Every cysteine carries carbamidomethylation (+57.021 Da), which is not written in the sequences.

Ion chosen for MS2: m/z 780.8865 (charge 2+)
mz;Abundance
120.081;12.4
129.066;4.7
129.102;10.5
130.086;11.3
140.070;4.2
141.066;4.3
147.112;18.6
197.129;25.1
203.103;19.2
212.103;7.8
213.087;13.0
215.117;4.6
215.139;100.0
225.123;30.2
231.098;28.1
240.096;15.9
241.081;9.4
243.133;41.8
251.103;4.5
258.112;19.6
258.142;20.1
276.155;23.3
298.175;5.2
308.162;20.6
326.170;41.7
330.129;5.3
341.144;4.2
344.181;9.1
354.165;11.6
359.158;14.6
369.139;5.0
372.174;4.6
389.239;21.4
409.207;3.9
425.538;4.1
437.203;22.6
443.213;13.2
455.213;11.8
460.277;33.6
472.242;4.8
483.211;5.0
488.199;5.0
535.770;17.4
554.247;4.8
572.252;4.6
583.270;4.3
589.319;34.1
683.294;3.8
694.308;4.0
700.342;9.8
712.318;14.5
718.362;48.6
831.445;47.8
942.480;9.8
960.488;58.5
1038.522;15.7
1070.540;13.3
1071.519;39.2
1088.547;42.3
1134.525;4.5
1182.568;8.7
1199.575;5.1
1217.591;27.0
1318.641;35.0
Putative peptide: ELTEQELEEALEK (confident, 99%)
Modified residues: none
Formula: C66H109N15O28
Theoretical neutral mass: 1559.7566 Da
Error: +1.2 ppm
Explained intensity: 79%
Bonds covered: 11 of 12
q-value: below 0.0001
Observed mass: 1559.758 Da
Stretches of unproven order: E1-L2
Assignments: 215.139 a2 | 960.488 y8 | 718.362 y6 | 831.445 y7 | 1088.547 y9 | 243.133 b2 | 326.170 b3-H2O | 1071.519 y9-NH3 | 1318.641 y11 | 589.319 y5 | 460.277 y4 | 225.123 b2-H2O | 231.098 int(TE) | 1217.591 y10 | 276.155 y2 | 389.239 y3 | 258.142 y2-H2O | 203.103 int(TE-CO) | 147.112 y1 | 535.770 y9-H2O^2 | 359.158 int(TEQ) | 712.318 b6-H2O | 1070.540 y9-H2O | 443.213 int(LEEA) | 213.087 int(TE-H2O) | 455.213 b4-H2O | 354.165 int(ELE-H2O) | 130.086 y1-NH3 | 129.102 y1-H2O | 942.480 y8-H2O | 344.181 b3 | 330.129 int(EEA) | 1199.575 y10-H2O | 488.199 int(TEQE) | 472.242 int(LTEQ) | 372.174 int(ELE) | 583.270 b5-H2O | 341.144 int(TEQ-H2O)

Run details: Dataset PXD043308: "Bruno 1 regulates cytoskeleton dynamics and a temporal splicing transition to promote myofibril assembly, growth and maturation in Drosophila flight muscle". The sample derives from Drosophila melanogaster. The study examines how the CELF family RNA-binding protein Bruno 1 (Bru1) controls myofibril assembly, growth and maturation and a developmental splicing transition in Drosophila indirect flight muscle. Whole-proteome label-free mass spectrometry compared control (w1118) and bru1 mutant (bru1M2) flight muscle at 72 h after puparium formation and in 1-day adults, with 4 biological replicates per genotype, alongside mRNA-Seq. Enzyme used for proteolysis: trypsin. Run on Q Exactive HF, fragmented with HCD.